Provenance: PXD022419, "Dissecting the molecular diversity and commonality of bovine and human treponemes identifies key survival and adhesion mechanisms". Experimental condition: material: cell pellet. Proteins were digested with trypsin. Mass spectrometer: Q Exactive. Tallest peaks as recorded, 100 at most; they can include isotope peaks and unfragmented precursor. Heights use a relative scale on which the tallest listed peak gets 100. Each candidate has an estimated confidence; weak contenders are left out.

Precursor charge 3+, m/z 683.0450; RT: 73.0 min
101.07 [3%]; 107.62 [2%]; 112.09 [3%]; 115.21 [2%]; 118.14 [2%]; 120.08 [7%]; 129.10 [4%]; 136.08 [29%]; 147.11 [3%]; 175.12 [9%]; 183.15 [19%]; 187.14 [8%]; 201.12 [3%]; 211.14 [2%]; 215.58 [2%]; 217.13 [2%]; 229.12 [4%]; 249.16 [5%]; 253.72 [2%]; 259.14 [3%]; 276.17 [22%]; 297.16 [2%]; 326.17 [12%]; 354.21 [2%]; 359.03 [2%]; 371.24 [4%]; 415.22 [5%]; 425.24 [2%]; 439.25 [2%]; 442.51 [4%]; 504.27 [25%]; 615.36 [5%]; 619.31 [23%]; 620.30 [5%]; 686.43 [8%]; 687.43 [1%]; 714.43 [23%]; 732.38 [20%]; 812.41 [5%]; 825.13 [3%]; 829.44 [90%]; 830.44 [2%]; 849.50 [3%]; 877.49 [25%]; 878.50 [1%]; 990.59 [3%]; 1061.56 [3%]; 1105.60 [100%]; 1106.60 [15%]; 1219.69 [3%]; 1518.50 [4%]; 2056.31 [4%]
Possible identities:
1. TLRPFVYLDIPLDVETR [99%]
PTMs: none
Elemental formula: C95H151N23O27
Error: -0.9 ppm
Matched intensity: 89%
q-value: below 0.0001
Precursor neutral mass: 2046.113 Da
Stretches of unproven order: T1-R3, P4-F5, L8-D9, V14-E15
Fragment assignments:
R-NH3 immonium	112.09
F immonium	120.08
Y immonium	136.08
y1	175.12
internal-IP-CO	183.15
a2	187.14
internal-LD-CO	201.12
internal-IP	211.14
internal-LD	229.12
y2-NH3	259.14
y2	276.17
internal-DIP	326.17
b3-NH3	354.21
b3	371.24
y7²⁺	415.22
b7²⁺	439.25
y4	504.27
b5	615.36
y5	619.31
a6	686.43
a6 isotope	687.43
b6	714.43
y6	732.38
y7-NH3	812.41
y7	829.44
y7 isotope	830.44
a7	849.50
b7	877.49
b7 isotope	878.50
b9	1105.60
b9 isotope	1106.60